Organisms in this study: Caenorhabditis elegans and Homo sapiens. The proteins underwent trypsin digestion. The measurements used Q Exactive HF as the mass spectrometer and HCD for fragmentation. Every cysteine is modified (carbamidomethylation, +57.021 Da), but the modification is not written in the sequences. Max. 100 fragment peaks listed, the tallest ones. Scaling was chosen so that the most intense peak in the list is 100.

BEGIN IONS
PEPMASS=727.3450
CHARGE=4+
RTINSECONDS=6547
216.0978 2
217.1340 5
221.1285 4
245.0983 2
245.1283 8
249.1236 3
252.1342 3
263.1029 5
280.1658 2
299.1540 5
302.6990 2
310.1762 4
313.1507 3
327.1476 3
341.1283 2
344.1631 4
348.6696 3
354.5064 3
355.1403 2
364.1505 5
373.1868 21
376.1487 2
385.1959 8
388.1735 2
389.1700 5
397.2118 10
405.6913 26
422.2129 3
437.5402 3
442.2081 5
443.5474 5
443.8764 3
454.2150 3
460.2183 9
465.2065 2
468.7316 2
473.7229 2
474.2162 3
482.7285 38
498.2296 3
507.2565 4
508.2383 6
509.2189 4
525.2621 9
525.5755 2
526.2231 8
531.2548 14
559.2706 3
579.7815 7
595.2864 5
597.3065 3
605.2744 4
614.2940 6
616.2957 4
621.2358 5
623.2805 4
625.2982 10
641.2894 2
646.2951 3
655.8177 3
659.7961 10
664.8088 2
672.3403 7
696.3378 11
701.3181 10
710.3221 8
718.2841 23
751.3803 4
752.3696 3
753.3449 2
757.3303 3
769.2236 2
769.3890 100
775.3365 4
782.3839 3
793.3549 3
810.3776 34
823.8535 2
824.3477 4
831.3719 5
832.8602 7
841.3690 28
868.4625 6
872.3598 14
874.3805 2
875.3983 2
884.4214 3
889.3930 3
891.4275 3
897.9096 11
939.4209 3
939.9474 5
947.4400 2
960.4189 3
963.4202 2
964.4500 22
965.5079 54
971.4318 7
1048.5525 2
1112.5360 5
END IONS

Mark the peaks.
y2 +YK = 310.1762, y3 +S = 397.2118, y4 +Q = 525.2621, y5 +F = 672.3403, y6 +P = 769.3890, y6++ = 385.1959, y7 +V = 868.4625, y8 +P = 965.5079, y9 +M(+15.99) = 1112.5360, b4 = 389.1700, b5 +H = 526.2231, b6 +V = 625.2982, b6++ = 313.1507, b7 +A = 696.3378, b7++ = 348.6696, b8 +N = 810.3776, b8++ = 405.6913, b9++ +P = 454.2150, b10 +G = 964.4500, b10++ = 482.7285, b11++ +P = 531.2548, b11+++ = 354.5064, b12++ +P = 579.7815, b13++ +C = 659.7961, b14++ +T = 710.3221, b16++ +FD = 841.3690, b17++ +L = 897.9096, b18++ +M(+15.99) = 971.4318, y4-H2O = 507.2565, y4-NH3 = 508.2383, y6-H2O = 751.3803, y6-NH3 = 752.3696, y9-CH4SO = 1048.5525, b8-NH3 = 793.3549, b10-H2O++ = 473.7229, b10-NH3++ = 474.2162, b14-H2O++ = 701.3181, b15-NH3++ = 775.3365, b16-NH3++ = 832.8602, b17-NH3++ = 889.3930, a5 = 498.2296, a8 = 782.3839, internal QS = 216.0978, internal PF-CO = 217.1340, internal TF-CO = 221.1285, internal PF = 245.1283, internal TF = 249.1236, internal PGP = 252.1342, internal FD = 263.1029, internal M(+15.99)PV = 344.1631, internal TFD = 364.1505, internal PFQ = 373.1868, internal HVAN = 422.2129, internal PFQS = 460.2183, internal PGPPC = 509.2189, internal PCTFD = 621.2358, internal PFQSY = 623.2805, internal PPCTFD = 718.2841

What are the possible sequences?
1) GHGHHVANPGPPCTFDLM(+15.99)PVPFQSYK, probability 99%

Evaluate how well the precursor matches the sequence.
The mass error is +2.8 ppm, as the calculated m/z is 727.3430.

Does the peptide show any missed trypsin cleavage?
Zero missed sites.

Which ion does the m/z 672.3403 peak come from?
The identity of the m/z 672.3403 peak is y5: the last 5 residues (FQSYK), charge 1+.

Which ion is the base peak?
Assignment for m/z 769.3890: y6, i.e. the last 6 residues (PFQSYK), charge 1+.